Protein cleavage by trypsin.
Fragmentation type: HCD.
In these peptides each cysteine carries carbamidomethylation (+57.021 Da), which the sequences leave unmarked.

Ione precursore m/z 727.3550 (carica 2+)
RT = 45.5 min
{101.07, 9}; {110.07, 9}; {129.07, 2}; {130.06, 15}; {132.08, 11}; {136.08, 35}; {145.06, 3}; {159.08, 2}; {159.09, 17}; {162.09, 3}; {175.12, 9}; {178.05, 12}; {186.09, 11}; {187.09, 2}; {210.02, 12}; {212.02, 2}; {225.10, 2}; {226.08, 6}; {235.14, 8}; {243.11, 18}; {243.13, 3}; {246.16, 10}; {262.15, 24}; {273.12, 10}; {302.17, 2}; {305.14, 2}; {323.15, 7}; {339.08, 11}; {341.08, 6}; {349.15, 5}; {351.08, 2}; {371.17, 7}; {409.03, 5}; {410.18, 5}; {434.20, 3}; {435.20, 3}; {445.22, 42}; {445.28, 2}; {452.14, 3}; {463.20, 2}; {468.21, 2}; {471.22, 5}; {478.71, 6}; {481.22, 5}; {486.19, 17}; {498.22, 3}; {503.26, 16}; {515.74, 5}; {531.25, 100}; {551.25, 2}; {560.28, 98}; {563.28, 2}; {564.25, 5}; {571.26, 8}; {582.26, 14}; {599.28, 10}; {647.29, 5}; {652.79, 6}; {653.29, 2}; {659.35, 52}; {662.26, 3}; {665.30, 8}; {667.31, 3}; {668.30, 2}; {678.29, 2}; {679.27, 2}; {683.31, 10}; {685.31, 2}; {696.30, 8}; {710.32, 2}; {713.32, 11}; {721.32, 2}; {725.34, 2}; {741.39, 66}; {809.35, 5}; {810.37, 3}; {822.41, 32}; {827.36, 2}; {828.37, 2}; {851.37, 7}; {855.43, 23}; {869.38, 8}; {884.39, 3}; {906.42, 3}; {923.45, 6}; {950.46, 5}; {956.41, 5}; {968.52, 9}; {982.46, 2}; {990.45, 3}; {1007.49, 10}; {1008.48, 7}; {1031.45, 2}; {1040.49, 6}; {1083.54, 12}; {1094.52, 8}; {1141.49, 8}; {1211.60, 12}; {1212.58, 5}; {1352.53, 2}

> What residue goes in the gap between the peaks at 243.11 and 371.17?
The gap is 128.06, which matches glutamine (Q), residue mass 128.06.

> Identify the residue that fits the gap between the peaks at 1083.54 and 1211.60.
The residue mass of glutamine (Q) is 128.06, which matches the gap of 128.06.

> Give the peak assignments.
175.12: y1 +R
262.15: y2 +S
434.20: y4 +GD
531.25: y5 +P
741.39: y7 +PI
855.43: y8 +N
968.52: y9 +L
1083.54: y10 +D
1211.60: y11 +Q
243.11: b2 +NQ
371.17: b3 +Q
486.19: b4 +D
599.28: b5 +L
713.32: b6 +N
810.37: b7 +P
923.45: b8 +I
225.10: b2-H2O
226.08: b2-NH3
582.26: b5-NH3
696.30: b6-NH3
906.42: b8-NH3
471.22: internal-QDLN
101.07: imm Q

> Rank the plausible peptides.
NQQDLNPIPGDSR
Match confidence: 99%

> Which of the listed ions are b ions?
b2, b3, b4, b5, b6, b7 and b8.

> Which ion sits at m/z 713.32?
m/z 713.32 is assigned as b6, that is, the first 6 residues (NQQDLN), charge 1+.